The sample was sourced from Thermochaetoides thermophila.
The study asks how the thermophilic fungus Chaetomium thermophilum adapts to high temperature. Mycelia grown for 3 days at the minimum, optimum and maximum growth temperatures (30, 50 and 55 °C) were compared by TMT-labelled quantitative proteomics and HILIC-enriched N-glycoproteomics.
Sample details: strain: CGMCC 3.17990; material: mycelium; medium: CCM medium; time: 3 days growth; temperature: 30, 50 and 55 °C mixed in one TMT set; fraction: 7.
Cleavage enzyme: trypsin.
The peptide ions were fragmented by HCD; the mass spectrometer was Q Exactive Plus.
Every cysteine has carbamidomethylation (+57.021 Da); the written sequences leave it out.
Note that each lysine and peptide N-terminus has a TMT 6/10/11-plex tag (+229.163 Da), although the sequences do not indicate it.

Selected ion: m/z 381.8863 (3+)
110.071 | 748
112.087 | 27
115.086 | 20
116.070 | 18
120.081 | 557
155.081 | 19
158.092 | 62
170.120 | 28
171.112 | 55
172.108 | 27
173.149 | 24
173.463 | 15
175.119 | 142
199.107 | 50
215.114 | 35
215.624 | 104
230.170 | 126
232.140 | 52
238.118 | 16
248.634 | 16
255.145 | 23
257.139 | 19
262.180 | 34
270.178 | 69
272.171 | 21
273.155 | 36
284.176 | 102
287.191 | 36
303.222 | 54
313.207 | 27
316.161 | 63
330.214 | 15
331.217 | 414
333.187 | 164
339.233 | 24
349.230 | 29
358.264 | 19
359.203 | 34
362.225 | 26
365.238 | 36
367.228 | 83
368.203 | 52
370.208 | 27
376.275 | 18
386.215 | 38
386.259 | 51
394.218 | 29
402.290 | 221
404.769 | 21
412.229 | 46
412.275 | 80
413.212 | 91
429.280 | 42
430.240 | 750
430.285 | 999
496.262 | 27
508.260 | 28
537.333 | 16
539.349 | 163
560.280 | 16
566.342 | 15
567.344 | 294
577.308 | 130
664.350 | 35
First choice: TVHFPTGR - 0.99
Modified residues: only the fixed ones | Elemental formula: C49[13C]4H83N14[15N]O13 | Calculated monoisotopic mass: 1142.6399 Da | Precursor mass error: -2.5 ppm | Matched intensity: 83% | Bond coverage: 7 of 7 | Residues the ladder does not order: none
Ions assigned:
110.071 | 748 = immonium H
112.087 | 27 = immonium R-NH3
115.086 | 20 = n/a
116.070 | 18 = n/a
120.081 | 557 = immonium F
155.081 | 19 = n/a
158.092 | 62 = y1-NH3
170.120 | 28 = n/a
171.112 | 55 = internal-PT-CO
172.108 | 27 = n/a
173.149 | 24 = n/a
173.463 | 15 = n/a
175.119 | 142 = y1
199.107 | 50 = internal-PT
215.114 | 35 = y2-NH3
215.624 | 104 = y4++
230.170 | 126 = tag ion
232.140 | 52 = y2
238.118 | 16 = n/a
248.634 | 16 = n/a
255.145 | 23 = n/a
257.139 | 19 = n/a
262.180 | 34 = n/a
270.178 | 69 = n/a
272.171 | 21 = n/a
273.155 | 36 = n/a
284.176 | 102 = b3++
287.191 | 36 = n/a
303.222 | 54 = a1
313.207 | 27 = n/a
316.161 | 63 = y3-NH3
330.214 | 15 = n/a
331.217 | 414 = b1
333.187 | 164 = y3
339.233 | 24 = n/a
349.230 | 29 = n/a
358.264 | 19 = n/a
359.203 | 34 = n/a
362.225 | 26 = n/a
365.238 | 36 = n/a
367.228 | 83 = n/a
368.203 | 52 = n/a
370.208 | 27 = n/a
376.275 | 18 = n/a
386.215 | 38 = n/a
386.259 | 51 = n/a
394.218 | 29 = n/a
402.290 | 221 = a2
404.769 | 21 = n/a
412.229 | 46 = y4-H2O
412.275 | 80 = b2-H2O
413.212 | 91 = y4-NH3
429.280 | 42 = n/a
430.240 | 750 = y4
430.285 | 999 = b2
496.262 | 27 = n/a
508.260 | 28 = n/a
537.333 | 16 = n/a
539.349 | 163 = a3
560.280 | 16 = y5-NH3
566.342 | 15 = n/a
567.344 | 294 = b3
577.308 | 130 = y5
664.350 | 35 = n/a